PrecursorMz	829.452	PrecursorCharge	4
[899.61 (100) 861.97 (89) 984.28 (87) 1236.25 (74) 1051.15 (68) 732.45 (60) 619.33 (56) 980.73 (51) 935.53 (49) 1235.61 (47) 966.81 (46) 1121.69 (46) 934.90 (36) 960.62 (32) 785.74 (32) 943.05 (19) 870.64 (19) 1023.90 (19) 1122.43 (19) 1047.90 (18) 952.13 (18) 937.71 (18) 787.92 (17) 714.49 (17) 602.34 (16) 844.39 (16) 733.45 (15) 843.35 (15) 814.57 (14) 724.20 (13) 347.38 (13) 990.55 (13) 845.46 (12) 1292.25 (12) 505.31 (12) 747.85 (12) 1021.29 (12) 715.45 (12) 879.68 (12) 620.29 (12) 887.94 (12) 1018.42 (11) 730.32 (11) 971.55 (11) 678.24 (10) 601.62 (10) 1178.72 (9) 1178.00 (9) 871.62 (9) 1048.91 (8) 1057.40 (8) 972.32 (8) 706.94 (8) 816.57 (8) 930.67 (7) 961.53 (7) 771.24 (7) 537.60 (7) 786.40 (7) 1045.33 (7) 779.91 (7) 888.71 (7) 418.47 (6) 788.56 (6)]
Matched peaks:
- 347.38: y3
- 418.47: y4
- 505.31: y5
- 537.60: y10++
- 602.34: y6-NH3
- 619.33: y6
- 620.29: y6 iso1
- 706.94: b14++
- 714.49: y7-H2O
- 724.20: y13++
- 732.45: y7
- 733.45: y7 iso1
- 771.24: b16++
- 785.74: b23+++
- 787.92: y14++
- 814.57: b17++
- 861.97: b25+++ or b18-H2O++
- 887.94: y16++
- 899.61: b26+++
- 934.90: b19++ or y27+++
- 937.71: b27+++
- 952.13: y18++
- 960.62: y9
- 961.53: y9 iso1
- 966.81: b28+++
- 980.73: y19++
- 990.55: b29+++
- 1021.29: y20-H2O++
- 1047.90: b21++
- 1121.69: b22++
- 1178.00: b23++
- 1235.61: b24++
- 1292.25: b25++
Proposed peptide: ELAAKPDVDGFLVGGASLKPEFIDIINSATVK
Conf.: 0.99
Modifications: none | Bond coverage: 15 of 31 | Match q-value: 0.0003 | Observed mass: 3313.779 Da

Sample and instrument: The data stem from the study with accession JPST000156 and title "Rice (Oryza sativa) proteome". The sample analysed here came from Oryza sativa. The sample: material: undifferentiated cultured cells; extract: tryptic digest. Proteins were cut into peptides with trypsin. MS/MS acquired on LTQ Orbitrap. Fragment tolerance: 0.5 m/z.